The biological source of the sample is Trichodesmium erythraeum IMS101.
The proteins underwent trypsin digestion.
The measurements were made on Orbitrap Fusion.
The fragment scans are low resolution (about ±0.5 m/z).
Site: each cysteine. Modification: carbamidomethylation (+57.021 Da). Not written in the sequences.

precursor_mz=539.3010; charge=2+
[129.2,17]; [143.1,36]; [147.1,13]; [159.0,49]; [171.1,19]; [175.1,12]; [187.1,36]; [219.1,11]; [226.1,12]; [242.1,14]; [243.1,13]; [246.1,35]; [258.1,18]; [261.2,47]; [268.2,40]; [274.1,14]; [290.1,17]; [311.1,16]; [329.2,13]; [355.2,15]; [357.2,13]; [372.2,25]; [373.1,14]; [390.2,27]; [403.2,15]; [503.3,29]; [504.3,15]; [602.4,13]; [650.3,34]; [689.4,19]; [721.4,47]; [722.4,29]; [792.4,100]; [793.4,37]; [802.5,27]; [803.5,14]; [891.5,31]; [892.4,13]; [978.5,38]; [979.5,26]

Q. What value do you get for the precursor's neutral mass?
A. 1076.587 Da; that is (m/z − 1.00728) times 2.

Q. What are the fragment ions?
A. 147.1 y1, 159.0 a2, 187.1 b2, 258.1 a3, 261.2 y2, 268.2 b3-H2O, 329.2 a4, 357.2 b4, 372.2 y3-H2O, 390.2 y3, 503.3 y4, 650.3 y5, 721.4 y6, 722.4 y6 isotope, 792.4 y7, 793.4 y7 isotope, 891.5 y8, 892.4 y8 isotope, 978.5 y9, 979.5 y9 isotope

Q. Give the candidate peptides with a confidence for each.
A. {"VSVAAFLENK": "almost certain, 99%"}

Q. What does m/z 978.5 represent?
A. m/z 978.5 is y9: the last 9 residues (SVAAFLENK), charge 1+.

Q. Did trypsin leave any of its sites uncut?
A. Zero.